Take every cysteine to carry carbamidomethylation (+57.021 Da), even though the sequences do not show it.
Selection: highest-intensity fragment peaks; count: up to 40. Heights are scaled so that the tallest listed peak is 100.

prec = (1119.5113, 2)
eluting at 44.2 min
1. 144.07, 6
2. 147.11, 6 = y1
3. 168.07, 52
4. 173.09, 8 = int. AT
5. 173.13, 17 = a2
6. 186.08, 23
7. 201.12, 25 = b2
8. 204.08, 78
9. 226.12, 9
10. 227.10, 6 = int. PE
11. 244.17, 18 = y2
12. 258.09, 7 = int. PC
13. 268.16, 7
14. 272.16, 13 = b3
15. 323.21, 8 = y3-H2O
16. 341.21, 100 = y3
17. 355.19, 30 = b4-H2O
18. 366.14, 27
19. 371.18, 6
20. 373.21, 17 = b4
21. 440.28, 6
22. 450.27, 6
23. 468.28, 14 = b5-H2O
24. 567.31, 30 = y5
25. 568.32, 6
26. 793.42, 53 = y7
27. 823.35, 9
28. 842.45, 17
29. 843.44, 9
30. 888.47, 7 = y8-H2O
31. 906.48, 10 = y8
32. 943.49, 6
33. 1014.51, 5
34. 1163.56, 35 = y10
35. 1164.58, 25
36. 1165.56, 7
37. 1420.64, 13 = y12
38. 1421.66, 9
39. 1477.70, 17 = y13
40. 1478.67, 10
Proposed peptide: SLATLCDGPCPCLPEPEPPK
Estimated confidence: very strong, 99%
Theoretical neutral mass: 2237.0167 Da; Intensity explained: 57%; Protein: Testican-1 (SPOCK1, Q08629); Position in protein: 171-190; Organism: Homo sapiens; Residues the ladder does not order: S1-L2, L5-D7, P9-C10, P11-C12, P14-E15, P16-E17

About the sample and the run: The biological source of the sample is Homo sapiens. The study compares the proteome of whole ejaculate with the proteomes of seminal plasma and spermatozoa separated from the same ejaculate. The aim is to judge whether ejaculate can serve as a simple specimen for protein markers of male fertility. Semen came from three healthy normozoospermic fertile donors; each fraction was measured by label-free shotgun proteomics with technical replicate injections. The sample: material: whole ejaculate; clinical group: healthy normozoospermic fertile. Proteins were proteolysed with trypsin. Spectra from Q Exactive HF.